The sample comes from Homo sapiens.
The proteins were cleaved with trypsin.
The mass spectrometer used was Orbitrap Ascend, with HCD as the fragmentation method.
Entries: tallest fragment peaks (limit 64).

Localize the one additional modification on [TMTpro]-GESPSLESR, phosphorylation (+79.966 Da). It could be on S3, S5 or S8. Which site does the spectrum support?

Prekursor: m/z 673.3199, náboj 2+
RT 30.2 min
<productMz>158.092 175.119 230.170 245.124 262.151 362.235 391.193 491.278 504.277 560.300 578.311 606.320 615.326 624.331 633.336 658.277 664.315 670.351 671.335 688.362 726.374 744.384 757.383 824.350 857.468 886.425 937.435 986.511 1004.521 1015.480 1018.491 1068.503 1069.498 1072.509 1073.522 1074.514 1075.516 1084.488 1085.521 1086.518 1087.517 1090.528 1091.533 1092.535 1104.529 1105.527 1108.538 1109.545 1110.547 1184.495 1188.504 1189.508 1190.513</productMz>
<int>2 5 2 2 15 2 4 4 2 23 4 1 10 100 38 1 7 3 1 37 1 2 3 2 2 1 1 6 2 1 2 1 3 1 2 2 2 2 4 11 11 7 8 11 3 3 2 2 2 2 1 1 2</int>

Localized to S3: [TMTpro]-GES[Phospho]PSLESR. It is S3, and not S5, that fits b3+ at 658.277 and y6+ at 688.362. ion(s): y2+ at 262.151, y3+ at 391.193 and y6+ at 688.362 | fits: S3 | does not fit: S8.

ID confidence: almost certain
Identified fragments: 175.119: y1+ +R | 262.151: y2+ +S | 391.193: y3+ +E | 504.277: y4+ +L | 688.362: y6+ +PS | 362.235: b1+ +[TMTpro]-G | 491.278: b2+ +E | 658.277: b3+ +S[Phospho] | 1084.488: b7+ | 158.092: y1-NH3+ | 245.124: y2-NH3+ | 670.351: y6-H2O+ | 671.335: y6-NH3+ | 757.383: y7-H3PO4+ | 886.425: y8-H3PO4+ | 560.300: b3-H3PO4+ | 744.384: b5-H3PO4+ | 824.350: b5-H2O+ | 857.468: b6-H3PO4+ | 937.435: b6-H2O+ | 986.511: b7-H3PO4+ | 624.331: p-H3PO4++ | 664.315: p-H2O++